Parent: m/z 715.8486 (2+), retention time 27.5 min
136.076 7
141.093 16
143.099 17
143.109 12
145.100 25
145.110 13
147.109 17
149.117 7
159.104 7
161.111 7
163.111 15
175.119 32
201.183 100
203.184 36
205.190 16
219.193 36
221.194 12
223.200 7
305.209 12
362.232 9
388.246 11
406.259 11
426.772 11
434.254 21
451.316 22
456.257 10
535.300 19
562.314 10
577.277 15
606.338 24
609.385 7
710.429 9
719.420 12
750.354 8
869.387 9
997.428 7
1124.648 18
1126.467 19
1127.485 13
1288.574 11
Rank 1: [iTRAQ8plex]-EQYEAMAER, 99%
Modified residues: an iTRAQ 8-plex tag on the N-terminus
Bonds covered: 4 of 8
Species: Homo sapiens
Measured neutral mass: 1429.683 Da
Matched peaks:
136.076 imm. Y
175.119 y1+
406.259 a1+
434.254 b1+
562.314 b2+
577.277 y5+
869.387 y7+

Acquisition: Taxonomy: Homo sapiens. Recorded for this sample: material: uterosacral ligament connective tissue. The digest was prepared with trypsin. Instrument: Q Exactive.